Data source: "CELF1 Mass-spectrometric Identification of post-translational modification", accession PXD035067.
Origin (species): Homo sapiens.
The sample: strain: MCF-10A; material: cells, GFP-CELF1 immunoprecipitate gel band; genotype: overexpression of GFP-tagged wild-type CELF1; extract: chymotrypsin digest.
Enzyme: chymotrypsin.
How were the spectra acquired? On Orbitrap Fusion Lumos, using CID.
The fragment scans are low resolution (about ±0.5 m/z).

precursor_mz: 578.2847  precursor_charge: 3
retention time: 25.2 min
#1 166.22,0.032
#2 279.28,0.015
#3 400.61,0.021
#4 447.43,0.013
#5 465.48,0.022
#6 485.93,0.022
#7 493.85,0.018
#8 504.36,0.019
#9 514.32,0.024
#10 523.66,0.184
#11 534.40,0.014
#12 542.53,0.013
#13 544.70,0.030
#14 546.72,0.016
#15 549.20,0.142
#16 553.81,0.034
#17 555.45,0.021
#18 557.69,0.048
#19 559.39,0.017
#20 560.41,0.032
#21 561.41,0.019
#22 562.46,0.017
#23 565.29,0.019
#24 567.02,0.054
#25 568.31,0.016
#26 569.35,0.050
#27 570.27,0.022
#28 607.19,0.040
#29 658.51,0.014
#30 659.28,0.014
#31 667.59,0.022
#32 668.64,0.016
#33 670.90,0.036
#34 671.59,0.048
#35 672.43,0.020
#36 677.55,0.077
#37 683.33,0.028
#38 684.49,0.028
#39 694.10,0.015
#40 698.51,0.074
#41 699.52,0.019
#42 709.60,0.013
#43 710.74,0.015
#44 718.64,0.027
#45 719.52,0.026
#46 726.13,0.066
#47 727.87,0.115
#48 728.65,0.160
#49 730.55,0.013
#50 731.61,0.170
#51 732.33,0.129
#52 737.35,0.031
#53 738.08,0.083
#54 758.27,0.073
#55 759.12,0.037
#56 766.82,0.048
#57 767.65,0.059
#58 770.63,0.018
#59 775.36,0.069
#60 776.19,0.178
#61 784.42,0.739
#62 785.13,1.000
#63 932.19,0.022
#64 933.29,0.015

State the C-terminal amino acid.
F, that is, phenylalanine.

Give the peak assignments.
166.22 is y1 +F | 667.59 is y13²⁺ | 738.08 is y15²⁺ +AA | 766.82 is y16²⁺ +G | 465.48 is b10²⁺ | 670.90 is b15²⁺ | 727.87 is b16²⁺ +N | 784.42 is b17²⁺ +L | 776.19 is b17-NH3²⁺

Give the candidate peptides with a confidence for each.
1. SIGAAGSQKEGPEGANLF, near certain, 99%

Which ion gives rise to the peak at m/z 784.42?
You are looking at b17²⁺ at m/z 784.42, which corresponds to the first 17 residues (SIGAAGSQKEGPEGANL), charge 2+.

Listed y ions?
y1, y13, y15 and y16.

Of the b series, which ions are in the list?
b10, b15, b16 and b17.

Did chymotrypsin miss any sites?
1, on the C-terminal side of L17.